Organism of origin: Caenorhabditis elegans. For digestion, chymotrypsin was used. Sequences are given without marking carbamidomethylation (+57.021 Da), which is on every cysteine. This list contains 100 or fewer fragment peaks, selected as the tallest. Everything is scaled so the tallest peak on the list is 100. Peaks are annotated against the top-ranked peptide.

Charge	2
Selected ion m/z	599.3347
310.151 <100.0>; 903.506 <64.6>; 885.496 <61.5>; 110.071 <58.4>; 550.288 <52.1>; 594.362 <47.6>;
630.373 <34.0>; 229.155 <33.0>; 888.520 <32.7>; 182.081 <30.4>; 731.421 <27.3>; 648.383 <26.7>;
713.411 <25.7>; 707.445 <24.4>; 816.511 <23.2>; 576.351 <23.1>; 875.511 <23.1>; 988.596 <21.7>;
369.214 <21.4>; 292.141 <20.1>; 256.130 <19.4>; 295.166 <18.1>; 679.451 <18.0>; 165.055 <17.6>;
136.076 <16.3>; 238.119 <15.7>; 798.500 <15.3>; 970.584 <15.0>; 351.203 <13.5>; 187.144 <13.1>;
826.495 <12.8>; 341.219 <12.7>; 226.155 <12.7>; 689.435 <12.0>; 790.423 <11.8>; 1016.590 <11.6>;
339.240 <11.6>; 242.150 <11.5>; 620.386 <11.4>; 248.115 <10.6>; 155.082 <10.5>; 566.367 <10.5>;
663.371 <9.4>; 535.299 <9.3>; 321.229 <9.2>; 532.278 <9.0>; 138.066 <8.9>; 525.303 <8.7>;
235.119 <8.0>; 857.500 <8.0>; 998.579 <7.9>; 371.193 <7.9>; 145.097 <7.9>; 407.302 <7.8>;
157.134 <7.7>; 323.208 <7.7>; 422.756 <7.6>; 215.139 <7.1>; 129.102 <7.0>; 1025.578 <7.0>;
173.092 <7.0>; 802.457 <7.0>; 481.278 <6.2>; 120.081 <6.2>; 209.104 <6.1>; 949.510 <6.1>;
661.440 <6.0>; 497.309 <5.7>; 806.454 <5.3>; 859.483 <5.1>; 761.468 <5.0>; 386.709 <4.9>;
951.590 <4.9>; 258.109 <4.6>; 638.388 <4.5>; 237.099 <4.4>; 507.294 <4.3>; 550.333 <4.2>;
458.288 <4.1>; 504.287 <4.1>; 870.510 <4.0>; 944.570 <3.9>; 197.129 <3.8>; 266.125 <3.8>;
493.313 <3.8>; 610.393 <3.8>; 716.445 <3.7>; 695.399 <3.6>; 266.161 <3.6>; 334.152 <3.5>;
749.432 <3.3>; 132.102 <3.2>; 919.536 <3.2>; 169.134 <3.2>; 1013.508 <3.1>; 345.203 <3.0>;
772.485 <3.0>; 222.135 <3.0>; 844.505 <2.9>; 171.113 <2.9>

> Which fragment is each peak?
y1 182.081, y2 295.166, y5 550.288, y6 663.371, y8 888.520, y9 1025.578, b2 173.092, b3 310.151, b5 535.299, b6 648.383, b8 802.457, b9 903.506, b10 1016.590, y5-18 532.278, y8-18 870.510, y9-18^2 504.287, b2-18 155.082, b3-18 292.141, b6-18 630.373, b9-18 885.496, b10-18 998.579, a2 145.097, a6 620.386, a9 875.511, a10 988.596, TI-28 internal 187.144, TI-18 internal 197.129, AH internal 209.104, TI internal 215.139, PK internal 226.155, HP internal 235.119, PGT-18 internal 238.119, PGT internal 256.130, PKL internal 339.240, LPGT internal 369.214, PKLPG internal 493.313, PKLPGT internal 594.362, imm H 110.071, imm Y 136.076

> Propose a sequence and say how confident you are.
TAHPKLPGTIY
Conf.: high, 99%